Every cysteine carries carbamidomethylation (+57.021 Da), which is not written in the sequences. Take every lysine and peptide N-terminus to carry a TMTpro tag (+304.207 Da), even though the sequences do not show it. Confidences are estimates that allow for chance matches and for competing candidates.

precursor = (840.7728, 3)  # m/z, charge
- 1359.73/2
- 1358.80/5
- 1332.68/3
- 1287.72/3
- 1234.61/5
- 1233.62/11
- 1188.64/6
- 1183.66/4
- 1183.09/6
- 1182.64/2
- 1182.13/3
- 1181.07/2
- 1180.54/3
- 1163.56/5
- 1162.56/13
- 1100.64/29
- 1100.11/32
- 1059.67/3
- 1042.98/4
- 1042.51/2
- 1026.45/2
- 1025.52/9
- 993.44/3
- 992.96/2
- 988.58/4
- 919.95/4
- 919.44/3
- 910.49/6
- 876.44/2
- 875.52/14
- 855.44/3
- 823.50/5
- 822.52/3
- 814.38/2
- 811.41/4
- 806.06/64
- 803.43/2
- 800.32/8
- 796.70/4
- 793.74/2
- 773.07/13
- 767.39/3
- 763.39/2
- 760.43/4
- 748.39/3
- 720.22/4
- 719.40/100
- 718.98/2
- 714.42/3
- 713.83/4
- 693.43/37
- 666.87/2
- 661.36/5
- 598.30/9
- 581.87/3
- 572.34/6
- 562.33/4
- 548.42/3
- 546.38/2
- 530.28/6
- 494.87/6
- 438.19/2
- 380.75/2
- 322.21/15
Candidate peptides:
  AADVVDLAEVAHDVQFVN(+0.98)FR (confidence 95%)
Modifications: deamidation on N18; Formula: C107[13C]7H175N27[15N]2O35; Precursor error: -0.6 ppm; Share of listed intensity explained: 45%; Bond coverage: 15 of 19; Observed mass: 2519.297 Da
What each peak is: b13++ (806.06), b18++ (1100.11), y2+ (322.21), b6+ (875.52), y9+ (1162.56), y10+ (1233.62), y8+ (1025.52), y7+ (910.49), b9+ (1188.64), b4+ (661.36), y9+ iso1 (1163.56), y14++ (823.50), b11+ (1358.80), y10+ iso1 (1234.61), b3+ (562.33), b5+ (760.43), b7+ (988.58), y6+ (811.41), b8+ (1059.67), y11+ (1332.68), b14++ (855.44), b10+ (1287.72), b15++ (919.44), b12++ (748.39), b11+ iso1 (1359.73), b16++ (992.96), b6+ iso1 (876.44), y11++ (666.87), y8+ iso1 (1026.45)

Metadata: This one is from Streptomyces formicae. Sample details: material: whole-cell biomass; medium: SFM agar; time: 5 days growth. Protease for the digest: trypsin. Fragmentation was carried out by CID, with Orbitrap Eclipse as the instrument. Fragments were measured at unit resolution, so match them within 0.5 m/z.